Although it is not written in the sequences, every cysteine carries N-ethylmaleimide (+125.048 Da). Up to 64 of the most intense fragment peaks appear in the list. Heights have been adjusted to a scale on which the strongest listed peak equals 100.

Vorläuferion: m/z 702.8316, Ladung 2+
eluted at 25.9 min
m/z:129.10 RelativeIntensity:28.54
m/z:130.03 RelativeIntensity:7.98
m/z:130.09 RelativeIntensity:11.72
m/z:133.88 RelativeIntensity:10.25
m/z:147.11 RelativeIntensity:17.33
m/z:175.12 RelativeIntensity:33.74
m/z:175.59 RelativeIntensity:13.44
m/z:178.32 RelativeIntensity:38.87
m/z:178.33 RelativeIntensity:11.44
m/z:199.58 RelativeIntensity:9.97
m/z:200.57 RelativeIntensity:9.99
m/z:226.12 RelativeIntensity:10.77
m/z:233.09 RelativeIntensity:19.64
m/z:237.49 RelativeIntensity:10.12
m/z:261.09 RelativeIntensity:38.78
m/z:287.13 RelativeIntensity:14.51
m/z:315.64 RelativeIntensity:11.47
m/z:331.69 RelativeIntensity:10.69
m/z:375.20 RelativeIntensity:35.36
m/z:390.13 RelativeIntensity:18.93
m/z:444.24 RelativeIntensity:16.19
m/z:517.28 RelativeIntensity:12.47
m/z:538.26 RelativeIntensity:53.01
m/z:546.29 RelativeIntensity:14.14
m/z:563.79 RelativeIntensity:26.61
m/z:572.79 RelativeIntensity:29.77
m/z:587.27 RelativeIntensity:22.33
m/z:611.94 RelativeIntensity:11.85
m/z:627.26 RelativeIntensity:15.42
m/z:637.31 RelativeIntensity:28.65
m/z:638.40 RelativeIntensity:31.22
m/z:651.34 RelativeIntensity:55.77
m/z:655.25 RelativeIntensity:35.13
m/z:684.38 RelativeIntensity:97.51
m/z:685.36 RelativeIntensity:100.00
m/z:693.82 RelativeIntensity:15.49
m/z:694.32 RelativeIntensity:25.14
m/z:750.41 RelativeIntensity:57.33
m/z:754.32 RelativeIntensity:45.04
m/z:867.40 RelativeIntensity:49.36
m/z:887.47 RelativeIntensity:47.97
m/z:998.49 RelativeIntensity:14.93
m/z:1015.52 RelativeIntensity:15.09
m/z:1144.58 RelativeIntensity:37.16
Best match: MEEQHVIYGGNK
Certainty: 0.99
Mods: none
Calculated monoisotopic mass: 1403.6503 Da
Precursor error: -1.2 ppm
Explained intensity: 60%
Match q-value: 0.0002
Order not shown by the fragments: G9-N11
Annotation: 129.10 [y1-H2O], 130.09 [y1-NH3], 147.11 [y1], 233.09 [a2], 261.09 [b2], 375.20 [y4], 390.13 [b3], 444.24 [y8++], 538.26 [y5], 563.79 [y10-H2O++], 572.79 [y10++], 627.26 [a5], 637.31 [y11++], 651.34 [y6], 655.25 [b5], 693.82 [precursor-H2O++], 694.32 [precursor-NH3++], 750.41 [y7], 754.32 [b6], 867.40 [b7], 887.47 [y8], 998.49 [y9-NH3], 1015.52 [y9], 1144.58 [y10]

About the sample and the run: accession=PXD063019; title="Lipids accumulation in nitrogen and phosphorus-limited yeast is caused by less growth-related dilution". Species listed for the study: Yarrowia lipolytica and Rhodotorula toruloides. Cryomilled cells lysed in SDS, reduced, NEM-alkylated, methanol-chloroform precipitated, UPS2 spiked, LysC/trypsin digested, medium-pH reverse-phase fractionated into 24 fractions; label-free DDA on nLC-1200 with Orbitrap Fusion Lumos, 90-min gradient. Recorded for this sample: strain: IFO0880; material: cells; method: label-free data-dependent acquisition, Orbitrap Fusion Lumos. Protease: trypsin. Peptides were fragmented with HCD.